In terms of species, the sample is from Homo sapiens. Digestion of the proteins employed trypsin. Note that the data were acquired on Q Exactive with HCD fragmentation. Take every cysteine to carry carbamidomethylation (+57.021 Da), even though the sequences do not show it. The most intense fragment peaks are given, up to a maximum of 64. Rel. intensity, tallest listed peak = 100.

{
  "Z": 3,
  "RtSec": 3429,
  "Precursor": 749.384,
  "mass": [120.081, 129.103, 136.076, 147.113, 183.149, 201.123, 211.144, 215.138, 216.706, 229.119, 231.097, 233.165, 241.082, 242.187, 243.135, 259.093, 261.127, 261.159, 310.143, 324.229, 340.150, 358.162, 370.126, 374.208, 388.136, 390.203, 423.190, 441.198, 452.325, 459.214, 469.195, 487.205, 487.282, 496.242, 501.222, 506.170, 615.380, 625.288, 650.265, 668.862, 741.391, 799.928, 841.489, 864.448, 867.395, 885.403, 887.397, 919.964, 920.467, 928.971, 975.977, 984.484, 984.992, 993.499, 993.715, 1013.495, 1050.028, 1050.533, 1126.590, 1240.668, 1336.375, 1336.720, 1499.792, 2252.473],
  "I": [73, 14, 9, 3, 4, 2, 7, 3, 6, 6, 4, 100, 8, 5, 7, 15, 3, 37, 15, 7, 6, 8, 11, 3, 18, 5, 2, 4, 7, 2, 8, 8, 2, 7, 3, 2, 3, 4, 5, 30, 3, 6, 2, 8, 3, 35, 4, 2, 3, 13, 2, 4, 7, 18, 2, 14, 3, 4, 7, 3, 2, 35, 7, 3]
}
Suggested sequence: FLEEEVYPLLKPYESVM(diox)K, probability 90%
PTMs: dioxidation on M17; Formula: C105H160N20O32S; Intensity explained: 92%; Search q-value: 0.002; Organism: Homo sapiens; Order not fixed by the main ion series: P8-L9, P12-Y13, S15-V16
Annotated peaks: 233.165 a2, 120.081 immonium F, 261.159 b2, 1336.720 y11, 885.403 y7, 668.862 y11++, 993.499 y16++, 388.136 internal EEE, 310.143 y2, 259.093 internal EE, 129.103 y1-H2O, 1013.495 y8, 928.971 y15++, 370.126 internal EEE-H2O, 136.076 immonium Y, 358.162 internal EEV, 864.448 y14++, 487.205 internal EEEV, 241.082 internal EE-H2O, 324.229 internal PLL, 1126.590 y9, 452.325 internal PLLK, 496.242 y4, 984.992 y16-H2O++ M+1, 243.135 internal LE, 211.144 internal PL, 1499.792 y12, 229.119 internal EV, 799.928 y13++, 340.150 internal EEV-H2O, 390.203 b3, 242.187 internal LK, 183.149 internal PL-CO, 231.097 internal EE-CO, 1050.533 y17++ M+1, 984.484 y16-H2O++, 625.288 y5, 147.113 y1, 215.138 internal LE-CO, 501.222 internal LEEE, 920.467 y15-NH3++, 867.395 y7-H2O, 374.208 internal YPL, 741.391 y12-H2O++, 1050.028 y17++, 201.123 internal EV-CO, 919.964 y15-H2O++